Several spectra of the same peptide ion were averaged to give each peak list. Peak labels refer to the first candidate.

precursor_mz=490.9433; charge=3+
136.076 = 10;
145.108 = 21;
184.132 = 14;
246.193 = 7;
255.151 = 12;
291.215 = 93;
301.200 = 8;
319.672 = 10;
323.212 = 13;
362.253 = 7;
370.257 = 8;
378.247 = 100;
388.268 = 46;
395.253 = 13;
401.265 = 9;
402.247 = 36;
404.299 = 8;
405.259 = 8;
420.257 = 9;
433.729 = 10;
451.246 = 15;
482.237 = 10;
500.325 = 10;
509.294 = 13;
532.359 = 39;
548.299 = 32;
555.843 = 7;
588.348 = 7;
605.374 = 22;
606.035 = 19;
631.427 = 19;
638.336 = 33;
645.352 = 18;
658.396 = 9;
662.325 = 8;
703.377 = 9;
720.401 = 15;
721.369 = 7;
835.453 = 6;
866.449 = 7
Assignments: 291.215 y1 +K[iTRAQ4plex] | 378.247 y2 +S | 605.374 y4 +NL | 720.401 y5 +D | 395.253 b2 +[iTRAQ4plex]-LH | 509.294 b3 +N | 255.151 b3++ | 638.336 b4 +E | 319.672 b4++ | 866.449 b6 +LD | 433.729 b6++ | 588.348 y4-NH3 | 703.377 y5-NH3 | 482.237 b7-NH3++ | 145.108 intact tag
Possible peptides:
#1 [iTRAQ4plex]-LHNELDNLSK[iTRAQ4plex] | 99%
Modifications: an iTRAQ 4-plex tag on the N-terminus and an iTRAQ 4-plex tag on K10
Chemical formula: C58[13C]6H107N17[15N]2O20
Monoisotopic mass: 1469.8082 Da
Matched intensity: 50%
Cleavages seen: 7 of 9
Stretches of unproven order: L1-H2, N7-L8

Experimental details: Organism of origin: Plasmodium falciparum. Ions fragmented via HCD.